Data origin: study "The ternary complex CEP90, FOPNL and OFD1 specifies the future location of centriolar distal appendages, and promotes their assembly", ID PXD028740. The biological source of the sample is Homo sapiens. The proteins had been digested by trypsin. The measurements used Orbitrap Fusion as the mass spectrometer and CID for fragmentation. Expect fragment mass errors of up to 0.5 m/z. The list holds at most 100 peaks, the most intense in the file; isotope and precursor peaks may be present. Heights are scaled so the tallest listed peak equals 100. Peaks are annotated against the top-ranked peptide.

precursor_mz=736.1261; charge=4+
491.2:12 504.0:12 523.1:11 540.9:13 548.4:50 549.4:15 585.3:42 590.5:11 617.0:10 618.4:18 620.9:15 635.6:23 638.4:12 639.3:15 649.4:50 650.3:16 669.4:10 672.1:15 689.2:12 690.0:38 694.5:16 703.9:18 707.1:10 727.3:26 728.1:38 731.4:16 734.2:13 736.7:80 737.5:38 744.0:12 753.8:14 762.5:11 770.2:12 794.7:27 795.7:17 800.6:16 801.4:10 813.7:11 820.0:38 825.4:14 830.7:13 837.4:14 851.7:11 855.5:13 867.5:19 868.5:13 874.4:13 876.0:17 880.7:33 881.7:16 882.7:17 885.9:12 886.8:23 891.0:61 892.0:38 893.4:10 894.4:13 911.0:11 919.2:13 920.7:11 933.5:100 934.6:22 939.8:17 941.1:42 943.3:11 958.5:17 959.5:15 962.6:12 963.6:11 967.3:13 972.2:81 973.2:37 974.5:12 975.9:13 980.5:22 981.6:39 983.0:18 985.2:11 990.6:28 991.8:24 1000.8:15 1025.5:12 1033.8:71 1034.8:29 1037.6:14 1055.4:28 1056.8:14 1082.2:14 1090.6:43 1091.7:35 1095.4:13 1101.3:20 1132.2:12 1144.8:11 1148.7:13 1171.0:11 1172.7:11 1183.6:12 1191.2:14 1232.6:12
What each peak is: 491.2 [y5], 548.4 [y6 +G], 649.4 [y7 +T], 762.5 [y8 +L], 962.6 [y10 +EA], 867.5 [b8], 1025.5 [b10 +GT], 941.1 [b17++], 990.6 [b18++ +V], 1090.6 [b20++ +EA], 549.4 [y6 isotope], 650.3 [y7 isotope], 868.5 [b8 isotope]
Best hit: VVSEQPQVGTLEERNDVVEALTGSAASR - 90%
Molecular formula: C122H205N37O47
Intensity explained: 15%
Cleavages seen: 8 of 27
Protein match: Centriole and centriolar satellite protein OFD1 (OFD1, O75665)
Position in protein: 697-724
Organism: Homo sapiens
Neutral mass: 2940.475 Da
Order not shown by the fragments: V1-V8, G9-T10, L11-V17, E19-A20, S24-R28